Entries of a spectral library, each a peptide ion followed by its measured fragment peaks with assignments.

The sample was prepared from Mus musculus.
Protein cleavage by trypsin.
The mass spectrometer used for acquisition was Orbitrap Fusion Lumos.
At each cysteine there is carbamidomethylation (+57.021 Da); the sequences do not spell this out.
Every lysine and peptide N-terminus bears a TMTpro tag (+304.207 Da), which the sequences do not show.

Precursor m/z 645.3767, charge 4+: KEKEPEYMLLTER
(101.328;6)
(102.056;15) "immonium E"
(109.211;6)
(110.072;19)
(119.116;23)
(120.081;23)
(121.122;25)
(136.076;22) "immonium Y"
(158.092;7) "y1-NH3"
(173.150;7)
(175.120;55) "y1"
(210.125;10)
(227.142;7)
(230.172;49)
(238.119;8)
(302.098;8)
(305.216;28) "tag ion"
(376.252;15)
(390.306;13)
(405.210;13) "y3"
(418.302;38)
(451.319;41)
(476.643;10) "b4^3"
(507.289;11)
(518.369;11)
(522.354;8)
(546.358;100)
(548.380;11)
(552.012;10) "b6^3"
(565.409;13)
(606.363;14) "b7^3"
(614.871;11)
(615.374;11)
(617.430;20)
(631.387;9) "y5"
(636.343;9)
(650.397;21)
(687.749;7) "b9^3"
(762.425;11) "y6"
(808.127;10)
(808.465;36)
(809.416;11)
(890.488;7)
(890.948;8)
(909.037;12) "b7^2"
(925.493;22) "y7"
(937.431;21)
(938.421;19)
(1119.623;9)
(1125.619;9)
(1128.604;13)
(1133.613;35)
(1134.621;48)
(1135.635;53)
(1142.679;47)
(1144.677;42)
(1148.604;8)
(1151.579;39) "y9"
(1153.573;8)
(1280.643;14) "y10"
(1372.786;9)
Reliability: almost certain, 99%